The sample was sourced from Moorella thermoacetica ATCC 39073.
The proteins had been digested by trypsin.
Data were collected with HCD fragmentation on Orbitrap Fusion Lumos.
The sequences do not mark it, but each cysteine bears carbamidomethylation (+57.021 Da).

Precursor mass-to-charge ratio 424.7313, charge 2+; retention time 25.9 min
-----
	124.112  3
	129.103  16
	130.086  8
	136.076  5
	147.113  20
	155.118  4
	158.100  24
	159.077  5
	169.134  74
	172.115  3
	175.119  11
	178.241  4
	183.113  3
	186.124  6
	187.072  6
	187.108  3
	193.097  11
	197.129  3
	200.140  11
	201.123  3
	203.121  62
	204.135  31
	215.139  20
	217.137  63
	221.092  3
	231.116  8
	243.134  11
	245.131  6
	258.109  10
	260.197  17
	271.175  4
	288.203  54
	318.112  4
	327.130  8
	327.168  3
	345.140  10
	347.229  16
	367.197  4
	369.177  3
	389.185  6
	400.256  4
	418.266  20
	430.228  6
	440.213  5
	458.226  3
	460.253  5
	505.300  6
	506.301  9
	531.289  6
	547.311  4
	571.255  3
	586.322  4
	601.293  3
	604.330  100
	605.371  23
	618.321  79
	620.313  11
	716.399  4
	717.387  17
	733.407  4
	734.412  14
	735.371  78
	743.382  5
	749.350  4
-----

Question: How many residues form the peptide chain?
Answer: Its length is 8 residues.

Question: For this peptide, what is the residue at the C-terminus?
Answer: That is lysine (K).

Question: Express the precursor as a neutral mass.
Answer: The expression (m/z − 1.00728) × 2 evaluates to 847.448 Da.

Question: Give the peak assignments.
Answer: y1 +K = 147.11; y2 +L = 260.20; y3 +S = 347.23; y4 +A = 418.27; y5 +E = 547.31; y6 +G = 604.33; y7 +M = 735.37; b2 +IM = 245.13; y1-H2O = 129.10; y1-NH3 = 130.09; y4-H2O = 400.26; y4-NH3²⁺ = 201.12; y6-H2O = 586.32; b6-H2O = 571.26; a2 = 217.14; internal GEA = 258.11; internal MGE = 318.11; internal GEAS = 345.14

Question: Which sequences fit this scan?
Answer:
* IMGEASLK [0.99]
Likely also present: MVSAGDLR (2+), giving y1 = 175.12; b2 = 231.12; y2 = 288.20; b4 = 389.19; y4 = 460.25; y5 = 531.29; y6 = 618.32; y7 = 717.39